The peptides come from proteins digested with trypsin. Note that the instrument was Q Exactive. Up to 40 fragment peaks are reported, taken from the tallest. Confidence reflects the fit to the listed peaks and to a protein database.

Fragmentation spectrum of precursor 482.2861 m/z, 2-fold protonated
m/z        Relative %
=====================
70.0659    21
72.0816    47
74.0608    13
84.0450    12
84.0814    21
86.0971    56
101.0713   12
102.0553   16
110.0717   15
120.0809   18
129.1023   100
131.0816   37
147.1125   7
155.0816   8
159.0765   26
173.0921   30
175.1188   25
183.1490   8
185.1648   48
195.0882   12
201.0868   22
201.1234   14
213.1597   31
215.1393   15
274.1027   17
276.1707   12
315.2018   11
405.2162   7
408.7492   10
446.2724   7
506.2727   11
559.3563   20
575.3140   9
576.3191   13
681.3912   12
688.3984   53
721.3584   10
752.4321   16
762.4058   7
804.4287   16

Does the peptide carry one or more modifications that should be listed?
None.

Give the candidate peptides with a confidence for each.
FKEALVTR (high)

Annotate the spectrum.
[(175.1188, "y1"), (559.3563, "y5"), (408.7492, "y7++"), (276.1707, "b2"), (405.2162, "b3"), (688.3984, "b6"), (72.0816, "immonium V"), (74.0608, "immonium T"), (84.0450, "immonium E-H2O"), (84.0814, "immonium K-NH3"), (86.0971, "immonium L/I"), (102.0553, "immonium E"), (120.0809, "immonium F")]

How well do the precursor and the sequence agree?
Against the calculated m/z of 482.2847, the error is +2.8 ppm.

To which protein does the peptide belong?
2-aminomuconic semialdehyde dehydrogenase (MXAN_0921, Q1DDU1), residues 298 to 305.

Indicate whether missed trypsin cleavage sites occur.
The count is 1, after K2.

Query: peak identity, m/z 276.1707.
m/z 276.1707: b2, the first 2 residues (FK), charge 1+.